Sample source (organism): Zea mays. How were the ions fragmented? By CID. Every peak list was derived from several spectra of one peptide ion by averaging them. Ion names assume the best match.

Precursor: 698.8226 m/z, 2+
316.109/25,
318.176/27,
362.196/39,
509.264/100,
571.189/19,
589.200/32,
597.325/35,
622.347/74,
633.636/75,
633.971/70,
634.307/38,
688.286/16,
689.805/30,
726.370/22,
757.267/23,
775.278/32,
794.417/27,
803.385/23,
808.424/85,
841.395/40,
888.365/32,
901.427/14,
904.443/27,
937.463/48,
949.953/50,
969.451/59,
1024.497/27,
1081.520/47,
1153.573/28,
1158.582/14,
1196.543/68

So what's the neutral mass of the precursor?
Applying (m/z − 1.00728) × 2 yields 1395.631 Da.

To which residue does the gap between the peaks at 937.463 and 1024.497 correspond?
The spacing of 87.034 matches serine (S), whose residue mass is 87.032.

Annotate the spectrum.
b3 (316.109), y3 (362.196), y4 (509.264), b6-18 (571.189), b6 (589.200), y5 (622.347), precursor-18^2+ (689.805), b7-18 (757.267), b7 (775.278), y6 (808.424), b8 (888.365), y7 (937.463), y8 (1024.497), y9 (1081.520), y10 (1196.543)

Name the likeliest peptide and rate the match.
1. AEDGSEWIFTNK - very strong